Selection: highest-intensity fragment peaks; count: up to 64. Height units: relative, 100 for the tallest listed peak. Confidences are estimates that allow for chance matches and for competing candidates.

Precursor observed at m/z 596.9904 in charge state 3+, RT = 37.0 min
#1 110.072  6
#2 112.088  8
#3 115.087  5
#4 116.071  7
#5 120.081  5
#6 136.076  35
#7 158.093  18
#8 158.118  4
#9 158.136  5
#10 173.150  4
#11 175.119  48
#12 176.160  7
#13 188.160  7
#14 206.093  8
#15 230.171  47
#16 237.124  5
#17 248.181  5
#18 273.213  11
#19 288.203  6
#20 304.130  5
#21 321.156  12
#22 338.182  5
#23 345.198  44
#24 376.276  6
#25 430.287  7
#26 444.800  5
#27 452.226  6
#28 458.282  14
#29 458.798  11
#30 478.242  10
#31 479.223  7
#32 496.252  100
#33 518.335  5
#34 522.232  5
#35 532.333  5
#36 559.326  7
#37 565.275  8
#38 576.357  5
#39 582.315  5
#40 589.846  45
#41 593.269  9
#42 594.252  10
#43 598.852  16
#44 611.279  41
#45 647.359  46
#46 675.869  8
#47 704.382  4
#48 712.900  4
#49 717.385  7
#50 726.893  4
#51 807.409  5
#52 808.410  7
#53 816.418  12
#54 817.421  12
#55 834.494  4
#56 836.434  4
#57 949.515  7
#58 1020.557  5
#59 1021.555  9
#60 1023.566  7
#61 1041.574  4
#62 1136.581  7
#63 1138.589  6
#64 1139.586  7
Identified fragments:
m/z 175.119: y1 +R
m/z 338.182: y2 +Y
m/z 496.252: y4 +GT
m/z 611.279: y5 +D
m/z 345.198: b1 +[TMT6plex]-D
m/z 458.282: b2 +I
m/z 559.326: b3 +T
m/z 458.798: b4²⁺ +K[TMT6plex]
m/z 532.333: b5²⁺ +F
m/z 589.846: b6²⁺ +D
m/z 647.359: b7²⁺ +D
m/z 675.869: b8²⁺ +G
m/z 158.093: y1-NH3
m/z 321.156: y2-NH3
m/z 478.242: y4-H2O
m/z 479.223: y4-NH3
m/z 593.269: y5-H2O
m/z 594.252: y5-NH3
m/z 717.385: b9-H2O²⁺
m/z 430.287: a2
m/z 112.088: immonium R-NH3
m/z 120.081: immonium F
m/z 136.076: immonium Y
m/z 230.171: cleaved tag
Likeliest peptide: [TMT6plex]-DITK[TMT6plex]FDDGTYR, probability 0.99
PTMs: a TMT 6/10/11-plex tag on the N-terminus and a TMT 6/10/11-plex tag on K4 | Molecular formula: C74[13C]8H127N17[15N]2O25 | Precursor mass error: +1.9 ppm | Share of listed intensity explained: 68% | Backbone bonds with an ion: 10 of 10 | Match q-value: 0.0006 | Protein: Titin (Ttn, A2ASS6) | Protein's organism: Mus musculus

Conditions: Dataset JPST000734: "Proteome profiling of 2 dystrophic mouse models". Species sampled: Mus musculus. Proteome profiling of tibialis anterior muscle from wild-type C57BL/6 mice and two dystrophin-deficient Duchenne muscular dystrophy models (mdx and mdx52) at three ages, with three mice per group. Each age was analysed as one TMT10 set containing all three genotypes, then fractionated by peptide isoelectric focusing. Sample conditions: strain: C57BL/6 background; material: tibialis anterior muscle; health: mixed: healthy and Duchenne muscular dystrophy models; multiplexed genotypes: wild type, mdx, mdx52 (3 mice each); fraction: IEF fraction 27. Digestion protease: trypsin. The measurements used Q Exactive as the mass spectrometer and HCD for fragmentation.